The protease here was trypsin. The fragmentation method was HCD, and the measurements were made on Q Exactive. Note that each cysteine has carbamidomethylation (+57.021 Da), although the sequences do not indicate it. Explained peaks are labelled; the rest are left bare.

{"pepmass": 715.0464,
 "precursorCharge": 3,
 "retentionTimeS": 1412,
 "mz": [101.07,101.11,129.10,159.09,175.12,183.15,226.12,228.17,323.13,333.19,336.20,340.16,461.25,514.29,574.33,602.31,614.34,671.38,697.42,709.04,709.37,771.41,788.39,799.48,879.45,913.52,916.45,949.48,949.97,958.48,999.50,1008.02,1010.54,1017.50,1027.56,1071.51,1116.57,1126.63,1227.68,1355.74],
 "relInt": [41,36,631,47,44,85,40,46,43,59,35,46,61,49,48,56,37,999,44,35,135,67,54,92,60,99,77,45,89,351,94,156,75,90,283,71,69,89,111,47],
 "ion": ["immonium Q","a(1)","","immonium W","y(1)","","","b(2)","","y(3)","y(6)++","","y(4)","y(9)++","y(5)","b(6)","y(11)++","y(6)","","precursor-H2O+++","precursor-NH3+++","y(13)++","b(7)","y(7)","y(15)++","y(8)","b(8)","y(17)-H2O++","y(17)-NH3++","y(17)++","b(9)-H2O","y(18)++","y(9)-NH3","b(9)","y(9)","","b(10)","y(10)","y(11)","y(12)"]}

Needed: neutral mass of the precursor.
2142.117 Da, which is the difference m/z − 1.00728 multiplied by 3.

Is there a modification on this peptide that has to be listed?
No, there is none to report.

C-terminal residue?
Arginine (R).

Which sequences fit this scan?
- KVGTSEWQTVNNKPIQGTR | 0.99

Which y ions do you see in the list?
y1, y3, y4, y5, y6, y7, y8, y9, y10, y11, y12, y13, y15, y17 and y18.